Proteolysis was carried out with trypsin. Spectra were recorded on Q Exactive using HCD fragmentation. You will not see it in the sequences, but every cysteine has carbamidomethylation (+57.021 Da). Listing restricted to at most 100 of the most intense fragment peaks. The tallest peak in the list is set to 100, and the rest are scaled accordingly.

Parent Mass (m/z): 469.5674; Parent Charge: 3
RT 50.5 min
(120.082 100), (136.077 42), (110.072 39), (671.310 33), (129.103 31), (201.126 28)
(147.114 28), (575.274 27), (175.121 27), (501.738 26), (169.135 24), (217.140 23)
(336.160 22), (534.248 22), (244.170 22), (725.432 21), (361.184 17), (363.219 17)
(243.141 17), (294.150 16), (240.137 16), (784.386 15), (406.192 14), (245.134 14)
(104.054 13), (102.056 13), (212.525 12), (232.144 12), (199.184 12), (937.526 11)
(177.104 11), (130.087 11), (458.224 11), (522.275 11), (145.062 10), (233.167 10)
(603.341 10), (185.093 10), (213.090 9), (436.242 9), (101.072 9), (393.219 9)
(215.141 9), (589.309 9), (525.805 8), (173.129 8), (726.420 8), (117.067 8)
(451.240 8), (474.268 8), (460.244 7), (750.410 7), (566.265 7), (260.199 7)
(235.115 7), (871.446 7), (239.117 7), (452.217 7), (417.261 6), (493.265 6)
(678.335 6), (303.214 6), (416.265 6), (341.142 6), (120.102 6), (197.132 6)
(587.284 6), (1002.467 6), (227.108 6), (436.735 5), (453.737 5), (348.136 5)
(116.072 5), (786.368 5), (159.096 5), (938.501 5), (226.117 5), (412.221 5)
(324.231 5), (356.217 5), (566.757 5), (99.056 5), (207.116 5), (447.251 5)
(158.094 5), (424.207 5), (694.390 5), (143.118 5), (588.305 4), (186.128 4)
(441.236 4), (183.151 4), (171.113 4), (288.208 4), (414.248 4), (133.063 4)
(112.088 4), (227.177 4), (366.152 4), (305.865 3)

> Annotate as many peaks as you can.
y_1 +R 175.121 | y_3 +AC 406.192 | y_4 +Q 534.248 | y_5 +H 671.310 | y_5++ 336.160 | y_6 +L 784.386 | y_7++ +M 458.224 | y_8 +S 1002.467 | y_8++ 501.738 | y_9++ +F 575.274 | b_2 +GS 145.062 | y_1-NH3 158.094 | y_9-H2O++ 566.265 | y_9-NH3++ 566.757 | b_3-H2O 240.137 | a_2 117.067 | internal-FSM 366.152 | imm. Q 101.072 | imm. M 104.054 | imm. H 110.072 | imm. R-NH3 112.088 | imm. F 120.082

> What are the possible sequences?
GSLFSMLHQACR (prob. 0.99)

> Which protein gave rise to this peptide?
Cytoplasmic dynein 1 heavy chain 1 (DYNC1H1, Q14204), residues 2456 to 2467.